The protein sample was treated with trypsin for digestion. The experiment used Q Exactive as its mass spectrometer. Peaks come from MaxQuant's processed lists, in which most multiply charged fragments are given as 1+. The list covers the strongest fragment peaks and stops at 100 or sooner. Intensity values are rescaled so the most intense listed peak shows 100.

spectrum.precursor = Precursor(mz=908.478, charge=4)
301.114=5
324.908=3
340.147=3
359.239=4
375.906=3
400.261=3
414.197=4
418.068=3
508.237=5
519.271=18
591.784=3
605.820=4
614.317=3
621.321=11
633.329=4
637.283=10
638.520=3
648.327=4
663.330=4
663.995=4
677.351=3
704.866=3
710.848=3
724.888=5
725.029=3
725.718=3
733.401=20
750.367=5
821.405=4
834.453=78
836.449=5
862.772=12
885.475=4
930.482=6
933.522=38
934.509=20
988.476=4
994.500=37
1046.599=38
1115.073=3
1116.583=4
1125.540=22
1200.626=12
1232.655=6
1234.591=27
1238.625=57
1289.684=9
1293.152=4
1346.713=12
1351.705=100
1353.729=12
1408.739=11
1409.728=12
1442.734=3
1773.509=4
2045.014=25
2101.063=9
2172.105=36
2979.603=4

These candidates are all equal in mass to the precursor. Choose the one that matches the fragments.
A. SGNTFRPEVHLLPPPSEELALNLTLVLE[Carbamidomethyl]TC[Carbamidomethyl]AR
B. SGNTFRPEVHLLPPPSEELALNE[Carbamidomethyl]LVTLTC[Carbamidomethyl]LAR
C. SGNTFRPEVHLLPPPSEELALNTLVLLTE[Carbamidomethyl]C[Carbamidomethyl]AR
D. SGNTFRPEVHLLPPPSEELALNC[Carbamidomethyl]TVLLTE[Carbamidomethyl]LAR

Choose B, SGNTFRPEVHLLPPPSEELALNE[Carbamidomethyl]LVTLTC[Carbamidomethyl]LAR. b and y ions matched to peaks: 11 for A, 18 for B, 11 for C and 12 for D.

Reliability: high, 85%
Ions assigned: 301.114 is int. NE[Carbamidomethyl] | 359.239 is y3+ | 414.197 is int. LNE[Carbamidomethyl] | 508.237 is int. PPPSE | 519.271 is y4+ | 637.283 is int. PPPSEE | 663.330 is b6+ | 724.888 is b13++ | 733.401 is y6+ | 834.453 is y7+ | 933.522 is y8+ | 988.476 is b9+ | 994.500 is b18++ | 1046.599 is y9+ | 1125.540 is b10+ | 1232.655 is y10+ | 1238.625 is b11+ | 1293.152 is b23++ | 1346.713 is y11+ | 1351.705 is b12+ | 2101.063 is b19+ | 2172.105 is b20+